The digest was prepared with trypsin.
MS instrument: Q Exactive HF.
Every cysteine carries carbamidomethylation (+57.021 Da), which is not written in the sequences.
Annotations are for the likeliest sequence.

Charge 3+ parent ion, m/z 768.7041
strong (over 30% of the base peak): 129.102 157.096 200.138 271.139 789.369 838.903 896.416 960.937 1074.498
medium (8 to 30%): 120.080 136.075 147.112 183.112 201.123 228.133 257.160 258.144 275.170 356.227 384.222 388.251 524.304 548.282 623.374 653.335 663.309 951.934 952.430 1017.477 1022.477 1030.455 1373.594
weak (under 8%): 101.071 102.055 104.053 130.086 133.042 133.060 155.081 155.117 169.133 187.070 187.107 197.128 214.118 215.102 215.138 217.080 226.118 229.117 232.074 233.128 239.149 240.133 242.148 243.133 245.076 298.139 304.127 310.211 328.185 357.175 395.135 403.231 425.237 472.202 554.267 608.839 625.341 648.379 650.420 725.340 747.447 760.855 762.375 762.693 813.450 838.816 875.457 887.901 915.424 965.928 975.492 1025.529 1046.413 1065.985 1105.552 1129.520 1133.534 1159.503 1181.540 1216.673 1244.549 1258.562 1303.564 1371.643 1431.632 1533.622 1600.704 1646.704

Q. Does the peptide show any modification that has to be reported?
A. No modifications to list.

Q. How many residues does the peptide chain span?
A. 20 amino acid residues.

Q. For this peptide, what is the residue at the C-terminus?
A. K (lysine).

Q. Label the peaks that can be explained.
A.
- 147.11: y1
- 275.17: y2
- 388.25: y3
- 548.28: y4
- 663.31: y5
- 762.38: y6
- 875.46: y7
- 1133.53: y9
- 725.34: y11 2+
- 760.86: y12 2+
- 789.37: y13 2+
- 838.90: y14 2+
- 896.42: y15 2+
- 960.94: y16 2+
- 1017.48: y17 2+
- 1074.50: y18 2+
- 157.10: b2
- 271.14: b3
- 384.22: b4
- 130.09: y1-NH3
- 257.16: y2-H2O
- 258.14: y2-NH3
- 887.90: y15-NH3 2+
- 951.93: y16-H2O 2+
- 952.43: y16-NH3 2+
- 1065.99: y18-NH3 2+
- 129.10: a2
- 356.23: a4
- 762.69: prec-H2O 3+
- 187.11: int. DV-CO
- 200.14: int. NI-CO
- 214.12: int. VN
- 215.10: int. DV
- 215.14: int. IE-CO
- 217.08: int. ED-CO
- 228.13: int. NI
- 232.07: int. AC
- 242.15: int. LQ
- 243.13: int. IE
- 245.08: int. ED
- 328.19: int. LVD
- 357.18: int. NIE
- 472.20: int. NIED
- 101.07: imm. Q
- 102.06: imm. E
- 133.04: imm. C(cam)

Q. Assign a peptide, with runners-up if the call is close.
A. GVNIEDVGACREELVDCLQK - 99%

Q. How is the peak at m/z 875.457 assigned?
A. The peak at m/z 875.457 is assigned to y7, which represents the last 7 residues (LVDCLQK), charge 1+.

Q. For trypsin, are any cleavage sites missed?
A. 1; cleavage was missed after R11.